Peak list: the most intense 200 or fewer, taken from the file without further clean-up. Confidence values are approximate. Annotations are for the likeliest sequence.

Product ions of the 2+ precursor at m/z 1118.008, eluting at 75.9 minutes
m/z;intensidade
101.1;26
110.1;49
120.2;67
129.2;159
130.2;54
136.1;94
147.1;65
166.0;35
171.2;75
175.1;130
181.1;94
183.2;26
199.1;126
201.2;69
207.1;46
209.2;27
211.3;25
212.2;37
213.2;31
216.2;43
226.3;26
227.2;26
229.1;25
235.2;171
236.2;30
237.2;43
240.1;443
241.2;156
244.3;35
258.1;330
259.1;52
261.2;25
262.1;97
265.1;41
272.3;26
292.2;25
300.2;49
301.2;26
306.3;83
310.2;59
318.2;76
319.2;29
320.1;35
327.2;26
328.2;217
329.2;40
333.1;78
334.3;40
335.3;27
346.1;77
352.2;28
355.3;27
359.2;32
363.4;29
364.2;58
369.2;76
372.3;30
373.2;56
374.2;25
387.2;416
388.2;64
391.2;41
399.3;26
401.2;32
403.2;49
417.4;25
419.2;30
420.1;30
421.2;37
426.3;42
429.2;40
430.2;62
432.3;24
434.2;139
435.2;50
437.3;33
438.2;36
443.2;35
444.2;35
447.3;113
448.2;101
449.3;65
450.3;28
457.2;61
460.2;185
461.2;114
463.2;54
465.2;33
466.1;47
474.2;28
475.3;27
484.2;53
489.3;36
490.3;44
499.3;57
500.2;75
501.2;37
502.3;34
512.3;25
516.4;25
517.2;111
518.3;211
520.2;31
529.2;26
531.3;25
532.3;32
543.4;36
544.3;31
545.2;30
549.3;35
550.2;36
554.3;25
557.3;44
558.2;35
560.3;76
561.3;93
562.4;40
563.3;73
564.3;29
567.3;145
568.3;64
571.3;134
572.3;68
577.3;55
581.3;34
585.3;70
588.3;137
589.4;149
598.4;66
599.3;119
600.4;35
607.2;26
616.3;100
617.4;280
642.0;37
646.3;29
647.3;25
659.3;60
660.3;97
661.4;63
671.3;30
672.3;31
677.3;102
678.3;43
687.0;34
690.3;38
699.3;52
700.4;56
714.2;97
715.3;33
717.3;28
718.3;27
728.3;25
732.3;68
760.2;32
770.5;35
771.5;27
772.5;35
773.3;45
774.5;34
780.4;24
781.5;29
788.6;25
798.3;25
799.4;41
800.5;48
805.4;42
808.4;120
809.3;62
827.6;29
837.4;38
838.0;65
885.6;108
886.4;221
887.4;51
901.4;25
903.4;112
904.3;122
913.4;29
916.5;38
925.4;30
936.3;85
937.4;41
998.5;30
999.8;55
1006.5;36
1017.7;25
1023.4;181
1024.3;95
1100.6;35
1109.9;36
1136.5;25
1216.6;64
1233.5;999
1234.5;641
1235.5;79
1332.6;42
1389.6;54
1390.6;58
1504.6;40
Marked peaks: y1 (175.1), y2 (306.3), y3 (434.2), y4 (563.3), y5 (677.3), y6 (808.4), y7 (936.3), y8 (1023.4), y9 (1136.5), y10 (1233.5), y10^2 (617.4), y11 (1332.6), y12 (1389.6), b2 (258.1), b3 (387.2), b4 (484.2), b5 (585.3), b6 (732.3), b8 (903.4), y5-NH3 (660.3), y10-NH3 (1216.6), b2-H2O (240.1), b3-H2O (369.2), b5-H2O (567.3), b6-H2O (714.2), b8-NH3 (886.4), a3 (359.2), a5 (557.3), F immonium (120.2), b3 iso1 (388.2), y3 iso1 (435.2), y4 iso1 (564.3), y5 iso1 (678.3), y6 iso1 (809.3), b8-NH3 iso1 (887.4), y7 iso1 (937.4), y8 iso1 (1024.3), y10 iso1 (1234.5), y12 iso1 (1390.6)
Best match: [Acetyl]-SQEPTFNGVPLSQMNEQMR - 99%
Modifications: acetylation on the N-terminus | Calculated monoisotopic mass: 2234.0096 Da | Intensity explained: 41% | Protein match: Uncharacterized protein (SPN3US_0026, G5DEB9) | Location: 2-20 | Order taken from the database: S1-Q2

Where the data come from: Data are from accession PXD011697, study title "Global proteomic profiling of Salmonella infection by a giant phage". The sample is from Salmonella phage SPN3US. Recorded for this sample: material: cells; medium: M9CA medium with glucose. The protease used was trypsin. Acquired on Orbitrap Fusion Lumos. Low-resolution MS/MS; allow 0.5 m/z on fragment masses.